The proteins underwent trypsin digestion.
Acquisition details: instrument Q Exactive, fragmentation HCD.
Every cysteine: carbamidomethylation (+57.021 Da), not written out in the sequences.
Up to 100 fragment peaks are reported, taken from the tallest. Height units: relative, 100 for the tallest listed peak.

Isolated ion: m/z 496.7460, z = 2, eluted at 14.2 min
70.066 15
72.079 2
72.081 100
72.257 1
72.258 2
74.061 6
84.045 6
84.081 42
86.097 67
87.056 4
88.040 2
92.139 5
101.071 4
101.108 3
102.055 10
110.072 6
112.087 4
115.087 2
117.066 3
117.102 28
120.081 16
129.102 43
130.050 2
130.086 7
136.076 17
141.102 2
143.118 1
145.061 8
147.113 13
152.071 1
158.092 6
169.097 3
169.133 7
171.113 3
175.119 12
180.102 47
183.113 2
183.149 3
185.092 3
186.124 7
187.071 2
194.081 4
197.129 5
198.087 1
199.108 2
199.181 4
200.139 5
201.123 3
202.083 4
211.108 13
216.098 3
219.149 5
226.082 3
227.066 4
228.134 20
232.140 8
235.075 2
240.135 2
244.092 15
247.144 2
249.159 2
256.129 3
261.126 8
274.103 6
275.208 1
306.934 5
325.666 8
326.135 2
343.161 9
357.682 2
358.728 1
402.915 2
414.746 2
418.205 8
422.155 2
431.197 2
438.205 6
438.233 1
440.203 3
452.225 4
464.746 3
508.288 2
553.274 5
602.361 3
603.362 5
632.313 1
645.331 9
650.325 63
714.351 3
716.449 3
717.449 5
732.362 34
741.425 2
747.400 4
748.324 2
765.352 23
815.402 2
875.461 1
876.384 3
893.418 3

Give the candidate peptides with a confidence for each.
- LM[Oxidation]SGGIGEGR: 0.99

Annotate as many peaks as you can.
Imm-E-H2O 84.05, Imm-L/I 86.10, Imm-E 102.06, Imm-R-NH3 112.09, y1-NH3 158.09, y1 175.12, b2-CH4SO 197.13, y2 232.14, b2 261.13, y8-H2O++ 357.68, y4 418.21, y9-H2O++ 431.20, y9++ 440.20, precursor-CH4SO++ 464.75, y7 645.33, y8-H2O 714.35, y8 732.36, y9-CH4SO 815.40